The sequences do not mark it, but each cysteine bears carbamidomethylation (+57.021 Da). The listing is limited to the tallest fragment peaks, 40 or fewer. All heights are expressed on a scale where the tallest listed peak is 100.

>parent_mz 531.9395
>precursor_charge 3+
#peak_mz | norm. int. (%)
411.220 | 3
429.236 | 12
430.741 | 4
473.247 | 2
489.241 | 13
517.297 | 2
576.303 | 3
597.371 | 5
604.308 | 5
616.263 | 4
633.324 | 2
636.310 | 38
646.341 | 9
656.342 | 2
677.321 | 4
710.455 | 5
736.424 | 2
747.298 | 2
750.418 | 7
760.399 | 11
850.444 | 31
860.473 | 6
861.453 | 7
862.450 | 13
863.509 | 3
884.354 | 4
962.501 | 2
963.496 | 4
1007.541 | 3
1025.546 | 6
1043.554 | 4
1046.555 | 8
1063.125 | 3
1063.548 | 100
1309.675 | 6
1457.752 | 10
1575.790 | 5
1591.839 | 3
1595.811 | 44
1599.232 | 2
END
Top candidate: HFAMEMHIVHK[+86.0368]K
Probability correct: 25%
Lower-ranked matches: HFAMEMHIVHKK[+86.0368] (10%)
The peaks do not settle the modification site.
Measured neutral mass: 1592.797 Da
Assignments for the leading candidate: 597.371 -> y(4) | 646.341 -> y(10)-H2O(2+) | 710.455 -> y(5) | 747.298 -> b(6) | 884.354 -> b(7) | 1309.675 -> y(10)

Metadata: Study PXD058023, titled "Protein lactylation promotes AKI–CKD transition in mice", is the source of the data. Organism(s): Mus musculus. Proteins were subjected to digestion with trypsin. The instrument in this experiment was timsTOF Pro. The peak lists were processed by MaxQuant, which moves fragments of known charge to their 1+ m/z.